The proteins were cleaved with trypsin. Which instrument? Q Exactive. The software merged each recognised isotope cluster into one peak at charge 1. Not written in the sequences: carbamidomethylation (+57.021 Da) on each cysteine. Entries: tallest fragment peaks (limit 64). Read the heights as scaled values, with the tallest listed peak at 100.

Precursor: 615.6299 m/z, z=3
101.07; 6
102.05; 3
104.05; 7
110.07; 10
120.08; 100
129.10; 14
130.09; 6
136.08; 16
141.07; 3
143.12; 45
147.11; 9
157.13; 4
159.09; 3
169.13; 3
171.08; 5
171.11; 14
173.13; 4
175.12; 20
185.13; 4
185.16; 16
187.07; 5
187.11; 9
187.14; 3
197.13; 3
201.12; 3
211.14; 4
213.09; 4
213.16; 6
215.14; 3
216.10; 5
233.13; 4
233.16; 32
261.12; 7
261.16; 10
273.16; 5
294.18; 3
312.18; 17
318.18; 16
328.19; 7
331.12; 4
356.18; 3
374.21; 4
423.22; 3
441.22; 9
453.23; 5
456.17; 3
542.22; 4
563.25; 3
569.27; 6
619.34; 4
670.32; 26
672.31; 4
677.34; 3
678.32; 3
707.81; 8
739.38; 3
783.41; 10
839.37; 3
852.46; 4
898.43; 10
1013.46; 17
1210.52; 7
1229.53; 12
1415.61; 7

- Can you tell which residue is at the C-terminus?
  R (arginine).

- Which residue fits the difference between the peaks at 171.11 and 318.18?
  The two peaks differ by 147.07; this matches phenylalanine (F), residue mass 147.07.

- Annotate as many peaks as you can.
  y1 +R: 175.12
y2 +H: 312.18
y3 +E: 441.22
y4 +Q: 569.27
y5 +T: 670.32
y6 +I: 783.41
y7 +D: 898.43
y8 +D: 1013.46
y12++: 707.81
b2 +GI: 171.11
b3 +F: 318.18
a2: 143.12
IA-CO internal: 157.13
IA internal: 185.13
AD internal: 187.07
IT-CO internal: 187.14
IT-H2O internal: 197.13
IT internal: 215.14
SQ internal: 216.10
IF-CO internal: 233.16
IF internal: 261.16
DSQ internal: 331.12
imm(Q): 101.07
imm(E): 102.05
imm(H): 110.07
imm(F): 120.08

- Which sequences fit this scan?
  GIFIADSQDDITQEHR [99%]